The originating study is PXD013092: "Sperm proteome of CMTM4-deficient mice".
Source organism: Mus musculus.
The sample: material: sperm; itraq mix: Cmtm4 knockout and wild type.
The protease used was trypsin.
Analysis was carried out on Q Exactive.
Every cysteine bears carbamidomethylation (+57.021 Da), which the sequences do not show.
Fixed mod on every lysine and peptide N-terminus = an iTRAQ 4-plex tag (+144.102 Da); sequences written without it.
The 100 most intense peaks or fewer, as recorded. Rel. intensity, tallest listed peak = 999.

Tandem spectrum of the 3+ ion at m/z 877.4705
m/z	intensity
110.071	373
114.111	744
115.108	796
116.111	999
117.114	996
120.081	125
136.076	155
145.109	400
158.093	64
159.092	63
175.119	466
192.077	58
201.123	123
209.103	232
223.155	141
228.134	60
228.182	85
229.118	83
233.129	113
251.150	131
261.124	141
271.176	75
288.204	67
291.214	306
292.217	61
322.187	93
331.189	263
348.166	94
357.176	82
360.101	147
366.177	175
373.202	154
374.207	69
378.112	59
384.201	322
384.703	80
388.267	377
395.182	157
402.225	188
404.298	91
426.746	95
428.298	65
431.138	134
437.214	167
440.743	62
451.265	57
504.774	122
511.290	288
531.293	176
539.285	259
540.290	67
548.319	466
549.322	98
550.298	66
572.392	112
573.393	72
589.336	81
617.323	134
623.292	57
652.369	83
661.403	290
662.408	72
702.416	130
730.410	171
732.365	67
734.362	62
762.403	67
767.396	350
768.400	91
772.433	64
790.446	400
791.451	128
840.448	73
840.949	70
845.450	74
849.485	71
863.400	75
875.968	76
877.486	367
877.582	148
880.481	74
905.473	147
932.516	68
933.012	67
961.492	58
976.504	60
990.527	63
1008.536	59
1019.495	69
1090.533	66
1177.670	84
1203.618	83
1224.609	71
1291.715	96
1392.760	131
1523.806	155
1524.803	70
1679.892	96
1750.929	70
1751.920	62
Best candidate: WAHLDIAGVMTNKDEIPYLR, 0.99
Calculated mass: 2629.3930 Da
Precursor error: -1.3 ppm
Bond coverage: 19 of 19
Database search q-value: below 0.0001
Peak identities:
| m/z | ion |
|---|---|
| 110.07 | immonium H |
| 114.11 | tag reporter |
| 115.11 | tag reporter |
| 116.11 | tag reporter |
| 117.11 | tag reporter |
| 136.08 | immonium Y |
| 145.11 | tag ion |
| 158.09 | y1-NH3 |
| 159.09 | immonium W |
| 175.12 | y1 |
| 201.12 | internal LD-CO |
| 209.10 | internal AH |
| 223.16 | internal HL-CO |
| 228.13 | internal AGV |
| 229.12 | internal LD |
| 233.13 | internal PY-CO |
| 251.15 | internal HL |
| 261.12 | internal PY |
| 271.18 | y2-NH3 |
| 288.20 | y2 |
| 322.19 | internal AHL |
| 331.19 | b1 |
| 357.18 | internal DIAG |
| 366.18 | internal HLD |
| 374.21 | internal IPY |
| 384.20 | b5++ |
| 384.70 | b5++ iso1 |
| 402.23 | b2 |
| 437.21 | internal AHLD |
| 440.74 | b6++ |
| 451.27 | y3 |
| 504.77 | b8++ |
| 511.29 | a3 |
| 531.29 | y4-NH3 |
| 539.29 | b3 |
| 540.29 | b3 iso1 |
| 548.32 | y4 |
| 549.32 | y4 iso1 |
| 589.34 | y8++ |
| 652.37 | b4 |
| 661.40 | y5 |
| 662.41 | y5 iso1 |
| 762.40 | y11++ |
| 767.40 | b5 |
| 768.40 | b5 iso1 |
| 772.43 | y6-H2O |
| 790.45 | y6 |
| 791.45 | y6 iso1 |
| 840.45 | y13++ |
| 840.95 | y13++ iso1 |
| 880.48 | b6 |
| 905.47 | y7 |
| 932.52 | y15++ |
| 933.01 | y15++ iso1 |
| 976.50 | b15-H2O++ |
| 1008.54 | b8 |
| 1177.67 | y8 |
| 1291.72 | y9 |
| 1392.76 | y10 |
| 1523.81 | y11 |
| 1524.80 | y11 iso1 |
| 1679.89 | y13 |
| 1750.93 | y14 |
| 1751.92 | y14 iso1 |